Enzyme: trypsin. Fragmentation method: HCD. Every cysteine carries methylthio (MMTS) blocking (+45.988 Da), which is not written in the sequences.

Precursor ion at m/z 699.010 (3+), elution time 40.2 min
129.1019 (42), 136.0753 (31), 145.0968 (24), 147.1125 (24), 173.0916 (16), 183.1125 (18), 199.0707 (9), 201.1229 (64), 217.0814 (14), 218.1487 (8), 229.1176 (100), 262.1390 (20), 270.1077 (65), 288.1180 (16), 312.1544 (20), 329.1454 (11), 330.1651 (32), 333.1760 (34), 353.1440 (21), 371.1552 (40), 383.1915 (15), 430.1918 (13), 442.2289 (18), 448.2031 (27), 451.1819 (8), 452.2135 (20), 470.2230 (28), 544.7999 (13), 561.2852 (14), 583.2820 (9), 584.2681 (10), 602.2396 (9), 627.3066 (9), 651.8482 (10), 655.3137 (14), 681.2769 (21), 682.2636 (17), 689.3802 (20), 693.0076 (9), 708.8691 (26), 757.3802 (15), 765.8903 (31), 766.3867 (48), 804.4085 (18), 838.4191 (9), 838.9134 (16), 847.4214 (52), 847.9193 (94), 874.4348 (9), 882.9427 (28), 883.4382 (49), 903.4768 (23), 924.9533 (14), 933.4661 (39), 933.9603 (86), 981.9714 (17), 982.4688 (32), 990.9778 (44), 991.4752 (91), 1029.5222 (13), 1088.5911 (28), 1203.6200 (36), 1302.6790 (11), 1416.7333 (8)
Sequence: IDTAYN(+0.98)NVN(+0.98)GKVDKLDADK
Match confidence: tentative
Also possible: IDTAYNNVN(+0.98)GKVDKLDADK at M+1 [speculative]
A deamidated peptide is hard to tell from a heavier isotope of the unmodified one.
Marked peaks for the leading candidate:
y1-H2O	129.1019
imm. Y	136.0753
TA-CO internal	145.0968
y1	147.1125
TA internal	173.0916
DT-H2O internal	199.0707
a2	201.1229
DT internal	217.0814
b2	229.1176
y2	262.1390
DTA-H2O internal	270.1077
DTA internal	288.1180
b3-H2O	312.1544
N(+0.98)NV internal	329.1454
b3	330.1651
y3	333.1760
b4-H2O	383.1915
y4-H2O	430.1918
y4	448.2031
DTAY internal	451.1819
y10++	544.7999
y5	561.2852
y12++	651.8482
y6	689.3802
prec-H2O+++	693.0076
y13++	708.8691
y14-H2O++	757.3802
y14++	766.3867
y7	804.4085
y15-H2O++	838.9134
y15++	847.9193
y16-H2O++	874.4348
y16++	883.4382
y8	903.4768
y17-H2O++	924.9533
y17++	933.9603
y18-H2O++	982.4688
y18++	991.4752
y10	1088.5911
y11	1203.6200
y12	1302.6790
y13	1416.7333